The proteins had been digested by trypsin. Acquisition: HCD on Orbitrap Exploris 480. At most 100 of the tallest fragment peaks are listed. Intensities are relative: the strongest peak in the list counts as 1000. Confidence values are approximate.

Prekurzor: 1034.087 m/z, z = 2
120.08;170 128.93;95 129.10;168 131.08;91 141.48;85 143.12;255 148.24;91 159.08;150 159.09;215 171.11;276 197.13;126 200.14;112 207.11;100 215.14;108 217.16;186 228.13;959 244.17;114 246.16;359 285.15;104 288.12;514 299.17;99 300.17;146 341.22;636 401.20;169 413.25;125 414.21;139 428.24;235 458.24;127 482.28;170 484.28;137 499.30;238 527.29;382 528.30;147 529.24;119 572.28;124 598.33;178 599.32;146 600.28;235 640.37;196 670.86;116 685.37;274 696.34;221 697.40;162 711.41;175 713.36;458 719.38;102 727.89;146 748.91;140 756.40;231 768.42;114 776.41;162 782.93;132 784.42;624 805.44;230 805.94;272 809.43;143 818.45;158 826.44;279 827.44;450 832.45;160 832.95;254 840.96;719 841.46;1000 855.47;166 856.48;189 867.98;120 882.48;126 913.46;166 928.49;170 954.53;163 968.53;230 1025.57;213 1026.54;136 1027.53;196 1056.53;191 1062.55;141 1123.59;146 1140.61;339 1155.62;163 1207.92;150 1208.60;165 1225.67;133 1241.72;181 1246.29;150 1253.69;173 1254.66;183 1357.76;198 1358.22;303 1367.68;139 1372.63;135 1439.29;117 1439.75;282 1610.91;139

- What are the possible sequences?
  1. INLWDAISNLINKNAVAVV, probability 0.99

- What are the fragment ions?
  159.09 imm(W), 200.14 a2, 217.16 y2, 228.13 b2, 285.15 internal NAV, 341.22 b3, 527.29 b4, 529.24 internal NLWD, 685.37 a6, 696.34 b6-NH3, 713.36 b6, 805.44 b14++, 805.94 b14++ isotope, 809.43 b7-NH3, 826.44 b7, 832.45 b15-NH3++, 832.95 b15-NH3++ isotope, 840.96 b15++, 841.46 b15++ isotope, 855.47 y16-NH3++, 913.46 b8, 968.53 y18-H2O++, 1025.57 p-NH3++, 1027.53 b9, 1123.59 b10-NH3, 1140.61 b10, 1241.72 y12, 1253.69 b11

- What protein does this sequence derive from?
  Heme oxygenase (Celly_0871, F0RD16, Cellulophaga lytica), residues 250 to 268.